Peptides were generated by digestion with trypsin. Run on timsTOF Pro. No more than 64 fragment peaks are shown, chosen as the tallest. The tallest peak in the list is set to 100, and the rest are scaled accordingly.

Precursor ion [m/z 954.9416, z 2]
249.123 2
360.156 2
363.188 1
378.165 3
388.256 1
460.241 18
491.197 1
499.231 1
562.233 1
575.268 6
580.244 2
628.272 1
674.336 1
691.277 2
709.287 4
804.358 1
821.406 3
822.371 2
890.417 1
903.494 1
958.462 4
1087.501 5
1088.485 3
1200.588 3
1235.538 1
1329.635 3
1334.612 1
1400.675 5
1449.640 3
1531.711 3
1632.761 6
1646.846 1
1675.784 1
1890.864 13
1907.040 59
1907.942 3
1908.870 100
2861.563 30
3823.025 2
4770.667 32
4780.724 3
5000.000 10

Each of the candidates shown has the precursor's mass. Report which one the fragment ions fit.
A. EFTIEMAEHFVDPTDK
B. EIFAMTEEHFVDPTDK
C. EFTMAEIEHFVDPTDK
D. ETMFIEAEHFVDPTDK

C. Matched b and y ions: 16 for A, 13 for B, 20 for C and 14 for D.

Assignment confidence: 99%
Ion assignments:
  1908.870 parent
  460.241 y4
  1632.761 y14
  575.268 y5
  1087.501 y9
  1400.675 y12
  958.462 y8
  709.287 b6
  1200.588 y10
  821.406 y7
  1329.635 y11
  1531.711 y13
  378.165 b3
  1449.640 b12
  580.244 b5
  822.371 b7
  249.123 a2
  360.156 b3-H2O
  691.277 b6-H2O
  562.233 b5-H2O
  674.336 y6
  499.231 internal-HFVD
  1334.612 b11
  491.197 b4-H2O
  804.358 b7-H2O
  890.417 y15²⁺
  363.188 y3
  1235.538 b10